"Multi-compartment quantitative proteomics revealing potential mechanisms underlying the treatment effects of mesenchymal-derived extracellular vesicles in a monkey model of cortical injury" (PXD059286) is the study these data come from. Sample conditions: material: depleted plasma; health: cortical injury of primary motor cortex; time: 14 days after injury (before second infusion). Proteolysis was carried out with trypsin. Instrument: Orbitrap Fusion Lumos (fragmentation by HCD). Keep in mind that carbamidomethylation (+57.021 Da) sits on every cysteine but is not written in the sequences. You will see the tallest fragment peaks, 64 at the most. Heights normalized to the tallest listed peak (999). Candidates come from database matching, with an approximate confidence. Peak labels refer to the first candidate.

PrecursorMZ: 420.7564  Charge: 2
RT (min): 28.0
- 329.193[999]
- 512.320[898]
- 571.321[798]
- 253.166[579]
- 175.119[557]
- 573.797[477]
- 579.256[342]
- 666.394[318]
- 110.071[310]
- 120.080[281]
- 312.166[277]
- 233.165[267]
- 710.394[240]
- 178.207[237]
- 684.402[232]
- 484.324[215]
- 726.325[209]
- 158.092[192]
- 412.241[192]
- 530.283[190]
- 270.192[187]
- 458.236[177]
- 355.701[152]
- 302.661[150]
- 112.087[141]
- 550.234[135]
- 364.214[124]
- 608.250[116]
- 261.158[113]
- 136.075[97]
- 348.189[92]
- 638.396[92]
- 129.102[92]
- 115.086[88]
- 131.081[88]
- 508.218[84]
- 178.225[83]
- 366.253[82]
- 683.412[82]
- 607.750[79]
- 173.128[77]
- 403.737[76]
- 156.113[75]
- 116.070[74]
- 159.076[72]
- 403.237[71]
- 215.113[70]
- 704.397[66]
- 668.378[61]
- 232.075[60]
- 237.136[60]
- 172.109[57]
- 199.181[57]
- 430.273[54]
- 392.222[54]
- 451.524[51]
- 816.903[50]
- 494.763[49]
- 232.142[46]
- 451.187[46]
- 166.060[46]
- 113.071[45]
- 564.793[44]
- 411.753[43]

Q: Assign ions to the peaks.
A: y3 329.193, b4 512.320, y5 571.321, b2-17 253.166, y1 175.119, b6 666.394, y3-17 312.166, y6-17 710.394, a4 484.324, y1-17 158.092, precursor-17(2+) 412.241, b2 270.192, y4 458.236, y6-17(2+) 355.701, imm(R-17) 112.087, y6(2+) 364.214, a6 638.396, b3-17 366.253, y2-17 215.113, y2 232.142, precursor-18(2+) 411.753

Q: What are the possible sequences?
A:
1. LRLEPGR	99%